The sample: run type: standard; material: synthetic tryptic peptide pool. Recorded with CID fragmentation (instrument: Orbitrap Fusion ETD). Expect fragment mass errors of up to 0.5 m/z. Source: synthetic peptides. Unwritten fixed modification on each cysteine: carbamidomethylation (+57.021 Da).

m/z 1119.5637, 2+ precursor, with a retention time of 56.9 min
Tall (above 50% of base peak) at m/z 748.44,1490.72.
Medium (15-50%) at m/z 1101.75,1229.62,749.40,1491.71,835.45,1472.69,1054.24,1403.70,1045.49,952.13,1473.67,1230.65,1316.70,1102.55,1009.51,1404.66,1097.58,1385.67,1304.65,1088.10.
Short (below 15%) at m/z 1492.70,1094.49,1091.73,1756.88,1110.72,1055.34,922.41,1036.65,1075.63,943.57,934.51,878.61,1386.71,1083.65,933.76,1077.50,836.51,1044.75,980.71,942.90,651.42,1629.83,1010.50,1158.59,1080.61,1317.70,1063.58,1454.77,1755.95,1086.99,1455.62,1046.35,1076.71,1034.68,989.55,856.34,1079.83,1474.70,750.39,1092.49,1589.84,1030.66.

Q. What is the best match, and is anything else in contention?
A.
- YFAQVGLEHLASSSPPAFGFL (confident)

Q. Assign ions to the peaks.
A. 651.42 (y6); 748.44 (y7); 835.45 (y8); 922.41 (y9); 1009.51 (y10); 1080.61 (y11); 1629.83 (y16); 1045.49 (b9); 1158.59 (b10); 1229.62 (b11); 1316.70 (b12); 1403.70 (b13); 1490.72 (b14); 1755.95 (b17); 878.61 (b17^2); 952.13 (b18^2); 980.71 (b19^2); 1054.24 (b20^2); 1385.67 (b13-H2O); 1472.69 (b14-H2O); 1110.72 (precursor-H2O^2); 749.40 (y7+i); 836.51 (y8+i); 1010.50 (y10+i); 1046.35 (b9+i); 1230.65 (b11+i); 1317.70 (b12+i); 1404.66 (b13+i); 1491.71 (b14+i)

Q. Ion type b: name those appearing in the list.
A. b9, b10, b11, b12, b13, b14, b17, b18, b19 and b20.

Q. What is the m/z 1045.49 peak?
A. The ion at m/z 1045.49 is b9, corresponding to the first 9 residues (YFAQVGLEH), charge 1+.